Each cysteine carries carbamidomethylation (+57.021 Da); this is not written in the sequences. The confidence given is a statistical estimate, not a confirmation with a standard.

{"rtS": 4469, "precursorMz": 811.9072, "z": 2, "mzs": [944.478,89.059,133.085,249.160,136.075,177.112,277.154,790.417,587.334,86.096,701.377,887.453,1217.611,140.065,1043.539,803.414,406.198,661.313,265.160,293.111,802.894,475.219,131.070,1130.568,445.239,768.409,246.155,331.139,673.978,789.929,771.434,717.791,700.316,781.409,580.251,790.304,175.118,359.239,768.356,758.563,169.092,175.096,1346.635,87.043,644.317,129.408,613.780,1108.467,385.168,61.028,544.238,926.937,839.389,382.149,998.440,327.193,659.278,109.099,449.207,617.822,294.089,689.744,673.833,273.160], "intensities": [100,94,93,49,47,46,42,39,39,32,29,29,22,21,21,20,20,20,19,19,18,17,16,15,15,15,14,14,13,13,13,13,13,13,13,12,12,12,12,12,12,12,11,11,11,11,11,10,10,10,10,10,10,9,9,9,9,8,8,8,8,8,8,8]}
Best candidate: LYESSVGWNPMLAR, 99%
Modified residues: none
Elemental formula: C73H111N19O21S
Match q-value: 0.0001
Organism: Haloferax mediterranei
Peak assignments: 86.096 = L/I immonium | 136.075 = Y immonium | 175.118 = y1 | 246.155 = y2 | 249.160 = a2 | 277.154 = b2 | 293.111 = int(YE) | 359.239 = y3 | 406.198 = b3 | 475.219 = b4-H2O | 580.251 = b5 | 587.334 = y5 | 661.313 = b6-H2O | 673.833 = y12++ | 701.377 = y6 | 802.894 = parent-H2O++ | 887.453 = y7 | 944.478 = y8 | 1043.539 = y9 | 1130.568 = y10 | 1217.611 = y11 | 1346.635 = y12

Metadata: Organism: Haloferax mediterranei ATCC 33500. Sample details: strain: R-4 (ATCC 33500); material: membrane fraction (detergent micelles); genotype: wild type; treatment: anaerobic with 50 mM nitrate (denitrifying); time: 6 days anaerobic incubation; medium: 20% salt water with 0.5% yeast extract; extract: Triton X-100 solubilised membrane proteins; method: reversed-phase peptide LC, positive ESI QTOF, Auto MS/MS. The protease used was trypsin. The data were collected using CID fragmentation.